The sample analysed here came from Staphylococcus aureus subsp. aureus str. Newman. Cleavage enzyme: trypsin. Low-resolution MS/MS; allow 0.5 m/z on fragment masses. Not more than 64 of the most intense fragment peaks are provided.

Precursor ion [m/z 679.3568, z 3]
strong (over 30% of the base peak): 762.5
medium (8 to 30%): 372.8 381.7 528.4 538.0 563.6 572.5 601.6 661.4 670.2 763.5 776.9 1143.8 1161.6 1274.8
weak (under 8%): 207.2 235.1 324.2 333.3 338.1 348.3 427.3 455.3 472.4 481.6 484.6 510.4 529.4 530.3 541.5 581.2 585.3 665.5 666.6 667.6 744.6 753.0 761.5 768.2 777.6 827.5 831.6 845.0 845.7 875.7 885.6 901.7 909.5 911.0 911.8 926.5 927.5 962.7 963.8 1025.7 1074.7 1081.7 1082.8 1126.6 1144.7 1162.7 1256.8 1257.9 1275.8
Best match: YALK(+8.01)EAFNESIPHTIER(+10.01)
Posterior probability: 0.50
Runners-up: YALK(+8.01)EAFNESIPHTLER(+10.01) (confidence 0.50)
Mass alone cannot separate the I and L versions.
Labelled peaks under the best match: 427.3 is y3 +IER(+10.01), 528.4 is y4 +T, 665.5 is y5 +H, 333.3 is y5++, 762.5 is y6 +P, 381.7 is y6++, 962.7 is y8 +SI, 776.9 is y13++, 845.0 is y14++ +K(+8.01), 563.6 is y14+++, 901.7 is y15++ +L, 601.6 is y15+++, 235.1 is b2 +YA, 348.3 is b3 +L, 831.6 is b7, 1074.7 is b9 +NE, 1161.6 is b10 +S, 1274.8 is b11 +I, 926.5 is b16++, 510.4 is y4-H2O, 572.5 is b10-H2O++, 207.2 is a2, 529.4 is y4 M+1, 763.5 is y6 M+1, 963.8 is y8 M+1, 1162.7 is b10 M+1, 1275.8 is b11 M+1